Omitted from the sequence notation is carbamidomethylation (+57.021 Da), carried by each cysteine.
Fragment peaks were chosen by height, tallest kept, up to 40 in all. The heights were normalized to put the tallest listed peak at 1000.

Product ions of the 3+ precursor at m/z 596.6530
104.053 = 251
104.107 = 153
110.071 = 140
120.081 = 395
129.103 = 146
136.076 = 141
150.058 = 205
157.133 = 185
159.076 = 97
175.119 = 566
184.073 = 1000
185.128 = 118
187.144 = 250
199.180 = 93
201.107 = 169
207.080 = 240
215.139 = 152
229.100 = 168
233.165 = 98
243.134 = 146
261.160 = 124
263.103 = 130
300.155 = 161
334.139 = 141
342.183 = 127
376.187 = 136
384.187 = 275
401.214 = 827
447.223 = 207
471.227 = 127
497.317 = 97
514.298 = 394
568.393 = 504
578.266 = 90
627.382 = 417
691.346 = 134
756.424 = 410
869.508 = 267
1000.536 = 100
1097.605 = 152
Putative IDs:
  IADFLMPMLELIPER - 99%
Modified residues: none | Theoretical neutral mass: 1786.9362 Da | Error: +0.6 ppm | Matched intensity: 66% | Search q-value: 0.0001 | Protein match: non-specific serine/threonine protein kinase (NCU09202, V5IR68) | Location: 518-532 | Taxon: Neurospora crassa | Precursor neutral mass: 1786.937 Da | Residues whose order the peaks leave open: I1-A2, L5-M6, P7-M8, P13-E14
Ions assigned:
ion	m/z
y1	175.119
y3	401.214
y4	514.298
y5	627.382
y6	756.424
y7	869.508
y9	1097.605
b2	185.128
b3	300.155
b4	447.223
b6	691.346
y3-NH3	384.187
a2	157.133
int. MP-CO	201.107
int. LE-CO	215.139
int. MP	229.100
int. FL-CO	233.165
int. LE	243.134
int. FL	261.160
int. DF	263.103
int. ADF	334.139
int. LMP	342.183
int. DFL	376.187
int. PMLE	471.227
immonium M	104.053
immonium F	120.081

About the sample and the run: The sample was prepared from Neurospora crassa. The sample: strain: FGSC 2489; genotype: wild type; medium: Vogel's salts, pre-grown on 2% sucrose; treatment: glucomannodextrins; dose: 2 mM; time: 2 minute. The digestion used trypsin. The data come from Q Exactive.